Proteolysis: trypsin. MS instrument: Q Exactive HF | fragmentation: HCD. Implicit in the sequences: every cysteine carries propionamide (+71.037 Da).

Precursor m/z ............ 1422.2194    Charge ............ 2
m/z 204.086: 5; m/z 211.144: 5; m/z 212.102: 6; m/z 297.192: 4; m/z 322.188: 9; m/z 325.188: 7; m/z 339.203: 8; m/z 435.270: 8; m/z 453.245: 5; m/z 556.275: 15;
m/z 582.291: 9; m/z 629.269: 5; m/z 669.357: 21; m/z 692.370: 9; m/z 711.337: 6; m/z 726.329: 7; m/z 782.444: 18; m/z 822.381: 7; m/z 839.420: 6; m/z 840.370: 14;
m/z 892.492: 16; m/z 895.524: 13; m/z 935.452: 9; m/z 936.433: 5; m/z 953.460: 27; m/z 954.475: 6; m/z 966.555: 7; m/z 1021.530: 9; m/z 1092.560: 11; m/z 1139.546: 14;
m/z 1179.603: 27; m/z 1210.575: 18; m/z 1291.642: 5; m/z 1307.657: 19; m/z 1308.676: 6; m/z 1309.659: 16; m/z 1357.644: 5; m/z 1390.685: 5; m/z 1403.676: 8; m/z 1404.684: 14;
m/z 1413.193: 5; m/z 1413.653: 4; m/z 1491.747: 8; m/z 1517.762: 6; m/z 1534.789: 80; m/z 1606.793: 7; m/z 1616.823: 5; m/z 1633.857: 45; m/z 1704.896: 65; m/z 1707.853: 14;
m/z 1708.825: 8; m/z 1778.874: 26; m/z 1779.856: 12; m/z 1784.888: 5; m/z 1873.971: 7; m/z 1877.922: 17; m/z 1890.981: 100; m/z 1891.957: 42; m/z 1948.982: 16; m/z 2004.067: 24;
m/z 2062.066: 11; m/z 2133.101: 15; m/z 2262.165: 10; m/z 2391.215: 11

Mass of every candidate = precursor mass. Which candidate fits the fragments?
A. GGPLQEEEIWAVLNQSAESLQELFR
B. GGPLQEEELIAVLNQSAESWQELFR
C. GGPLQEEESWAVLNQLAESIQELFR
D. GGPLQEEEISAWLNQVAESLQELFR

Option A.

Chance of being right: 99%
Fragment matches: 1890.98 y16, 1534.79 y13, 1704.90 y15, 1633.86 y14, 1179.60 y10, 953.46 b9, 2004.07 y17, 1307.66 y11, 1210.58 b11, 1309.66 b12, 892.49 y7, 2133.10 y18, 1139.55 b10, 840.37 b8, 1404.68 y12-NH3, 1092.56 y9, 2391.22 y20, 2262.17 y19, 582.29 b6, 692.37 y5, 1021.53 y8, 935.45 b9-H2O, 322.19 y2, 435.27 y3, 1403.68 y12-H2O, 339.20 int PLQ, 325.19 b4, 726.33 int PLQEEE, 1873.97 y16-NH3, 711.34 b7, 212.10 b3, 1517.76 y13-NH3, 936.43 b9-NH3, 1616.82 y14-NH3, 211.14 int PL, 453.25 b5, 1291.64 b12-H2O, 1413.19 precursor-H2O++, 297.19 a4